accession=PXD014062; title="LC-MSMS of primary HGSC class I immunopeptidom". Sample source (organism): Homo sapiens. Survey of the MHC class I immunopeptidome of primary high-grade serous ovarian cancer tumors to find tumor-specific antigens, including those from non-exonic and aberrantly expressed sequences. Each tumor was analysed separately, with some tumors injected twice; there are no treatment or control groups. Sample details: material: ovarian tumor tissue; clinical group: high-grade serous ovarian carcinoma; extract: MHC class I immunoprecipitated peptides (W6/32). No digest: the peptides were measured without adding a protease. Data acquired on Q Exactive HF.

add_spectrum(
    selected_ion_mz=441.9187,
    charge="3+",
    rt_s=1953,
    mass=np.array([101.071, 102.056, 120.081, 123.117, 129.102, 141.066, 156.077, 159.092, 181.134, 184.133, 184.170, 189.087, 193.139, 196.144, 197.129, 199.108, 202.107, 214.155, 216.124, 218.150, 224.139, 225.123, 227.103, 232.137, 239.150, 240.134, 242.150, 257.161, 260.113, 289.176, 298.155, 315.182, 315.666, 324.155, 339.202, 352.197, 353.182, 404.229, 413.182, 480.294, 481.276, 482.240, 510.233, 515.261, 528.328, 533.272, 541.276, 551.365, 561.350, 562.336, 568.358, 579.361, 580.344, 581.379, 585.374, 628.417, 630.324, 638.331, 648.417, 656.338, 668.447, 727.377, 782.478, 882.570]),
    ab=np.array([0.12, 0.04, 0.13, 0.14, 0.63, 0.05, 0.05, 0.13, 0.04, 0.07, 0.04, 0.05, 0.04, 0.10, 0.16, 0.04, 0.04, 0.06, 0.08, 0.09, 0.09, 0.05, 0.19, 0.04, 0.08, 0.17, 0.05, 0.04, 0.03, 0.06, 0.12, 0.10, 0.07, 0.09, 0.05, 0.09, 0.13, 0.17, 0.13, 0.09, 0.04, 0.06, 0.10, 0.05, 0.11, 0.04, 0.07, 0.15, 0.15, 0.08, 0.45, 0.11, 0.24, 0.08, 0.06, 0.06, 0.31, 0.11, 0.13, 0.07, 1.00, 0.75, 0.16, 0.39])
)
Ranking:
* QLQKVPPEWKA (prob. 99%)
Modifications: none | Formula: C62H98N16O16 | Calculated monoisotopic mass: 1322.7347 Da | Error: -0.3 ppm | Share of listed intensity explained: 37% | Protein match: Fibrinogen alpha chain (FGA, P02671) | Location: 240-250 | Taxon: Homo sapiens | Measured neutral mass: 1322.734 Da | Stretches of unproven order: Q1-L2, Q3-V5, K10-A11
Annotated peaks: 727.38 y6, 630.32 y5, 580.34 b5-17, 404.23 y3, 413.18 int PEW, 159.09 Imm-W, 353.18 b3-17, 101.07 a1, 638.33 int PPEWK, 579.36 b5-18, 510.23 int PPEW, 224.14 b2-18, 480.29 b4-18, 352.20 b3-18, 324.16 int PPE, 218.15 y2, 541.28 int PEWK, 315.67 y5^2, 214.16 a2, 225.12 b2-17, 242.15 b2, 515.26 y4-18, 339.20 b6-17^2, 533.27 y4, 481.28 b4-17, 102.06 Imm-E